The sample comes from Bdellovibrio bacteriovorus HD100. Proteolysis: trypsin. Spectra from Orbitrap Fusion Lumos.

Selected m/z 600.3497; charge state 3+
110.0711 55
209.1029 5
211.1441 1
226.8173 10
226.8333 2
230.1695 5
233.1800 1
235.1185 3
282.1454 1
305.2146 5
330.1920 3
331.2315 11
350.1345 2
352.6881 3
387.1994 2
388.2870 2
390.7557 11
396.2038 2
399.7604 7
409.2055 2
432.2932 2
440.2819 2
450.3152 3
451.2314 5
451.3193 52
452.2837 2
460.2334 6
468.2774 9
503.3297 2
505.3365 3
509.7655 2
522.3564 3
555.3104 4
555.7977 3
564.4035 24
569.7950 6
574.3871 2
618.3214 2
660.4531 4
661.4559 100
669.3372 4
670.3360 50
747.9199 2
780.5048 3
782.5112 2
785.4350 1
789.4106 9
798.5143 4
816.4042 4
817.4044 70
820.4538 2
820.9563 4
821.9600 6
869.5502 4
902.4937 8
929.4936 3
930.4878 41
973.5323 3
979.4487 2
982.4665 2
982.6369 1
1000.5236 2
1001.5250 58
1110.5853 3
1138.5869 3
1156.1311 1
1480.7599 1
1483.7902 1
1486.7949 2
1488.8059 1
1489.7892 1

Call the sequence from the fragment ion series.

Precursor neutral mass is 1798.027 Da (m/z 600.3497, charge state 3+).

Beginning at water plus a proton (19.018), read the y ions from the C-terminus:
y1 451.3193: +432.3015 = K(+304.21)
y2 564.4035: +113.0842 = L/I
y3 661.4559: +97.0524 = P
y4 798.5143: +137.0584 = H
y5 869.5502: +71.0359 = A
y6 982.6369: +113.0867 = L/I
The whole peptide (MH+) lies 816.40 above the last y ion, matching a gap that this step does not resolve

b ions read from the N-terminal end; the starting point is a proton (1.007):
b1 468.2774: +467.2701 = Y with the terminal +304.21
b2 555.3104: +87.0330 = S
b3 670.3360: +115.0256 = D
b4 817.4044: +147.0684 = F
b5 930.4878: +113.0834 = L/I
b6 1001.5250: +71.0372 = A
b7 1138.5869: +137.0619 = H
MH+ minus water minus the last b ion: 642.44 = a gap that this step does not resolve

The peptide (tmtpro)-YSDFIAHPIK(tmtpro) is the match, with a theoretical mass of 1798.027 Da. The masses do not tell L from I, so that choice is not read from the ladders.

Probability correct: 0.99
Assignments: 110.0711 immonium H | 209.1029 internal AH | 211.1441 internal PI | 235.1185 internal HP | 305.2146 cleaved tag | 331.2315 y3^2+ | 350.1345 internal SDF | 399.7604 y4^2+ | 440.2819 a1 | 451.3193 y1 | 468.2774 b1 | 555.3104 b2 | 564.4035 y2 | 569.7950 b7^2+ | 618.3214 b8^2+ | 661.4559 y3 | 670.3360 b3 | 780.5048 y4-18 | 789.4106 a4 | 798.5143 y4 | 817.4044 b4 | 869.5502 y5 | 902.4937 a5 | 930.4878 b5 | 973.5323 a6 | 982.6369 y6 | 1001.5250 b6 | 1110.5853 a7 | 1138.5869 b7